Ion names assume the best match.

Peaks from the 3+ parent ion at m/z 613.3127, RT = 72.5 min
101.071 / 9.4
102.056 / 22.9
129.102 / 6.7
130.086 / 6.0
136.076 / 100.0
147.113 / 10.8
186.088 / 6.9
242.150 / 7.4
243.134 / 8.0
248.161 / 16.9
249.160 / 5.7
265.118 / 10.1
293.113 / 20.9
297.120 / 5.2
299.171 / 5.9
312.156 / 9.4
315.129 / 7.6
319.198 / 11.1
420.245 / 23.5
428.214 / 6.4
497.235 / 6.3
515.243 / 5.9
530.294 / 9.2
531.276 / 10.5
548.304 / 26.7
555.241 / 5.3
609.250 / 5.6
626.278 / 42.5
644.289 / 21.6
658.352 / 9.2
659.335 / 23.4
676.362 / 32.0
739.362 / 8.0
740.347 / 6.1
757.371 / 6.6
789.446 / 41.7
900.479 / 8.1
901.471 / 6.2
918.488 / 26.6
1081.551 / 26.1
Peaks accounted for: [(101.071, "immonium Q"), (102.056, "a1"), (129.102, "y1-H2O"), (130.086, "y1-NH3"), (136.076, "immonium Y"), (147.113, "y1"), (186.088, "NA internal"), (242.150, "LQ internal"), (243.134, "LE internal"), (248.161, "y2"), (265.118, "YE-CO internal"), (293.113, "YE internal"), (297.120, "ENA-H2O internal"), (299.171, "NAL internal"), (312.156, "b3-H2O"), (315.129, "ENA internal"), (319.198, "y3"), (420.245, "y4"), (428.214, "LENA internal"), (530.294, "y5-H2O"), (531.276, "y5-NH3"), (548.304, "y5"), (555.241, "b5-H2O"), (626.278, "b6-H2O"), (644.289, "b6"), (658.352, "y6-H2O"), (659.335, "y6-NH3"), (676.362, "y6"), (739.362, "b7-H2O"), (740.347, "b7-NH3"), (757.371, "b7"), (789.446, "y7"), (900.479, "y8-H2O"), (901.471, "y8-NH3"), (918.488, "y8"), (1081.551, "y9")]
Top hit: ESLENALYELQQTATK
Match confidence: firm, 99%
Mods: none
Calculated mass: 1836.9105 Da

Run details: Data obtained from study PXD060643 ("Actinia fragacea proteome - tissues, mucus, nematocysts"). Origin (species): Actinia fragacea. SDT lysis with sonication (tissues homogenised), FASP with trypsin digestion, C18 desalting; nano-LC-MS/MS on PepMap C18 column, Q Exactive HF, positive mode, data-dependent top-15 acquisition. Conditions of this sample: extract: SDT buffer protein extract, trypsin digest. Cleaved with trypsin. Precursors were fragmented using HCD; instrument: Q Exactive HF.